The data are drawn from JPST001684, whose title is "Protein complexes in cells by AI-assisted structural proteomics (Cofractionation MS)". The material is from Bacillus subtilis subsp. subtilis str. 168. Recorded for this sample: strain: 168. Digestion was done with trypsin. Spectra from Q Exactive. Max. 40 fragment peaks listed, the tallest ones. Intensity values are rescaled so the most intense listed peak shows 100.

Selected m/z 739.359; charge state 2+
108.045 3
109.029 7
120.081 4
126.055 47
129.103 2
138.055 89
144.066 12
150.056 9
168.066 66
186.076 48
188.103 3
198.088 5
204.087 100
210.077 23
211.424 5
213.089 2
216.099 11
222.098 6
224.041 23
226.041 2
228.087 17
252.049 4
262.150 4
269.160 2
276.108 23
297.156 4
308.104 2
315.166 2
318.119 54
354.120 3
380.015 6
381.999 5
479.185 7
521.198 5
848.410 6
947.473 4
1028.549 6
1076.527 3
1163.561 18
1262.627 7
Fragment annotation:
188.10  a2
198.09  b2-H2O
216.10  b2
262.15  y2
297.16  b3-H2O
315.17  b3
848.41  y7
947.47  y8
1076.53  y9
1163.56  y10
1262.63  y11
Suggested sequence: NTVSEVQELSESR (90%)
Molecular formula: C59H100N18O26
Calculated mass: 1476.7056 Da
Share of listed intensity explained: 10%
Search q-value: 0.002
Organism: Bacillus subtilis
Order taken from the database: N1-T2, Q7-E11, S12-R13